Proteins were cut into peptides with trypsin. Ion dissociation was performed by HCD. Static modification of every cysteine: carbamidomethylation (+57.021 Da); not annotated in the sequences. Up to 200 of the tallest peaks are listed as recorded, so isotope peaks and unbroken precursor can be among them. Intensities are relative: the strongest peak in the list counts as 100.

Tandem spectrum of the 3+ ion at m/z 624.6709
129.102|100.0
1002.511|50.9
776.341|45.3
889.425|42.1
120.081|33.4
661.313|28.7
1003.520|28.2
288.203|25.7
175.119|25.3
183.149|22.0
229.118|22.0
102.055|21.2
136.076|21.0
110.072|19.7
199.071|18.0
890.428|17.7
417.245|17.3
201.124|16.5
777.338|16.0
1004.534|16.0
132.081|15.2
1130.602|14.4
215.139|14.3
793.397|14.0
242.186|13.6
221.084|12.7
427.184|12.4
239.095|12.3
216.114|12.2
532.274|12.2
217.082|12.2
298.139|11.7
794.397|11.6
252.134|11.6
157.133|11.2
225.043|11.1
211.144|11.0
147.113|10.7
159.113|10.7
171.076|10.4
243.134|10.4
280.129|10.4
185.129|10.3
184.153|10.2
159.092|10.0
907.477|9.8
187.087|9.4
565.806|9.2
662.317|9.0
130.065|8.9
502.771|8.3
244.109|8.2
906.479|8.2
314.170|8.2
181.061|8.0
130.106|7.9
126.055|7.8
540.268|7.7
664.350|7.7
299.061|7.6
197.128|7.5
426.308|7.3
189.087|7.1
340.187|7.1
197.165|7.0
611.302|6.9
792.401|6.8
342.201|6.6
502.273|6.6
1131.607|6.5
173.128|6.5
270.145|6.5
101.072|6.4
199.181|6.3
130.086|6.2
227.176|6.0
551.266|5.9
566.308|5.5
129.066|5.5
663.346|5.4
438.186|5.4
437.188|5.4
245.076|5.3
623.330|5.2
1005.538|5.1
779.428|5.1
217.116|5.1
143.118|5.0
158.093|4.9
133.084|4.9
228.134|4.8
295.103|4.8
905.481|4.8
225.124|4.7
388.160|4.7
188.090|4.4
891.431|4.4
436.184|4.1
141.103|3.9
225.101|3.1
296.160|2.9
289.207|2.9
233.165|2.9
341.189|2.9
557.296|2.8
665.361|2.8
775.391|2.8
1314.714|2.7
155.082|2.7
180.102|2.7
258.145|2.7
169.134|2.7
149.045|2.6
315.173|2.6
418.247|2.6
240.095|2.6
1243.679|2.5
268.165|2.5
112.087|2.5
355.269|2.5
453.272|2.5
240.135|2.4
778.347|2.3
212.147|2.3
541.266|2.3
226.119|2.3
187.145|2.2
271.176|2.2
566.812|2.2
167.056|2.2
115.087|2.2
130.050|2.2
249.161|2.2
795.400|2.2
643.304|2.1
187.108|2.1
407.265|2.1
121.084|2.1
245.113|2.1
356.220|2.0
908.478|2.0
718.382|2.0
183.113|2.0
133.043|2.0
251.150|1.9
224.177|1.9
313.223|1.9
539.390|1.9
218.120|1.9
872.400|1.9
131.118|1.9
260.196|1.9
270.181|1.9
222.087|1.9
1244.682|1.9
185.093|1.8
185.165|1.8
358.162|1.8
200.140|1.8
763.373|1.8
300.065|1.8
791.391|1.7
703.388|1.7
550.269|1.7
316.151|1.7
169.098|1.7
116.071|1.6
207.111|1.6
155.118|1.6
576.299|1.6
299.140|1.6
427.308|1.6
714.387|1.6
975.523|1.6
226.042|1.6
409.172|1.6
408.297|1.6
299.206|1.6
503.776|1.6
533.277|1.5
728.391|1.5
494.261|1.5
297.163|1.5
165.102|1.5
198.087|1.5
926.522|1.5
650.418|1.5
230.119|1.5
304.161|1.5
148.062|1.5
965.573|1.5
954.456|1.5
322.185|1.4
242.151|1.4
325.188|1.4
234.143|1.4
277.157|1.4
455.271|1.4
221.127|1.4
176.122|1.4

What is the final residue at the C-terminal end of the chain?
R, arginine.

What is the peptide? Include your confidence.
1) ESVELALKLLDEDEIR: confident, 99%

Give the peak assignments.
y1 = 175.119; y2 = 288.203; y3 = 417.245; y4 = 532.274; y5 = 661.313; y6 = 776.341; y7 = 889.425; y8 = 1002.511; y9 = 1130.602; y9++ = 565.806; y10 = 1243.679; y11 = 1314.714; b2 = 217.082; b3 = 316.151; y1-NH3 = 158.093; y2-NH3 = 271.176; y5-H2O = 643.304; y7-NH3 = 872.400; y9-NH3++ = 557.296; b2-H2O = 199.071; b3-H2O = 298.139; b4-H2O = 427.184; b5-H2O = 540.268; b6-H2O = 611.302; b9-H2O = 965.573; a1 = 102.055; a2 = 189.087; internal-ELA-H2O = 296.160; internal-ALK = 313.223; internal-ELA = 314.170; internal-VEL = 342.201; internal-LKL = 355.269; internal-LDE = 358.162; internal-LALK = 426.308; imm R-NH3 = 112.087; y1 iso1 = 176.122; y2 iso1 = 289.207; b3-H2O iso1 = 299.140; internal-ELA iso1 = 315.173; y3 iso1 = 418.247; internal-LALK iso1 = 427.308; y4 iso1 = 533.277; b5-H2O iso1 = 541.266; y9++ iso1 = 566.308; y9++ iso2 = 566.812; y5 iso1 = 662.317; y6 iso1 = 777.338; y6 iso2 = 778.347; y7 iso1 = 890.428; y7 iso2 = 891.431; y8 iso1 = 1003.520; y9 iso1 = 1131.607; y10 iso1 = 1244.682

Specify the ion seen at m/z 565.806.
m/z: 565.806 | Ion: y9++ | Description: the last 9 residues (KLLDEDEIR), charge 2+

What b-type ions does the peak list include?
b2 and b3.

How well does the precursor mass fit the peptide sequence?
The error is +1.1 ppm, given a calculated m/z of 624.6702.